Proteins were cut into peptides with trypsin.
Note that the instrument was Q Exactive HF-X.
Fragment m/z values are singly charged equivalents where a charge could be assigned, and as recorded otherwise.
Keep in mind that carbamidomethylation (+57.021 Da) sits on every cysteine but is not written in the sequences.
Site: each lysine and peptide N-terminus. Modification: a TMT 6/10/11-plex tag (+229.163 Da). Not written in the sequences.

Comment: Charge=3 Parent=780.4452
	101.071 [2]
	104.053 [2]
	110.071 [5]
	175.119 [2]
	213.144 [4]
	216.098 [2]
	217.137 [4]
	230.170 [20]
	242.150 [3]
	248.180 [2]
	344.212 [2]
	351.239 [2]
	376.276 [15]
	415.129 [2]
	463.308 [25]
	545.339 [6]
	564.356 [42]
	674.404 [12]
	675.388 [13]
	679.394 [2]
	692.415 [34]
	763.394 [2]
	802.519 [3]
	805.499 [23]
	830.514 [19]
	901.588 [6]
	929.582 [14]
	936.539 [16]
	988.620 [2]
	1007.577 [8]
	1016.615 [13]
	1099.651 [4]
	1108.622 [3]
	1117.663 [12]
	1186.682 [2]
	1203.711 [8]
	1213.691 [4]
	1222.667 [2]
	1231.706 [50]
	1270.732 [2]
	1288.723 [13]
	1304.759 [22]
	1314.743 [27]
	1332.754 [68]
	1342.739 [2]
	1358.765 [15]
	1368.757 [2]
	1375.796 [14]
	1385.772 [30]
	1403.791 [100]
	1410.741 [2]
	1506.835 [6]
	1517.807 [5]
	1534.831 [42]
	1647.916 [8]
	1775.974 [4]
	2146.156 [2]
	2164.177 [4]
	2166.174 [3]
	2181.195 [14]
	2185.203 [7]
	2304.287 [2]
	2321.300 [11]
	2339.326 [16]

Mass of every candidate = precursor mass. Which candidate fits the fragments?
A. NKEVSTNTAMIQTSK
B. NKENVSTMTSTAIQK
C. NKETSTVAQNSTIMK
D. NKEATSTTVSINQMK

Result: A, NKEVSTNTAMIQTSK.

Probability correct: 99%
Peaks accounted for: b9 (1403.791); b8 (1332.754); b7 (1231.706); y3 (564.356); b10 (1534.831); y4 (692.415); b9-H2O (1385.772); b8-H2O (1314.743); y2 (463.308); y5 (805.499); a8 (1304.759); cleaved tag (230.170); b3 (830.514); prec (2339.326); y6 (936.539); y1 (376.276); b4 (929.582); a9 (1375.796); b5 (1016.615); y4-NH3 (675.388); b6 (1117.663); y4-H2O (674.404); y7 (1007.577); b11 (1647.916); a7 (1203.711); a4 (901.588); a10 (1506.835); b10-NH3 (1517.807); b7-H2O (1213.691); b6-H2O (1099.651); b12 (1775.974); a3 (802.519); int(IQ) (242.150); y8 (1108.622); a5 (988.620); imm(Q) (101.071); b2++ (351.239); imm(M) (104.053); y11 (1410.741); int(TN) (216.098); y9 (1222.667); b1 (344.212)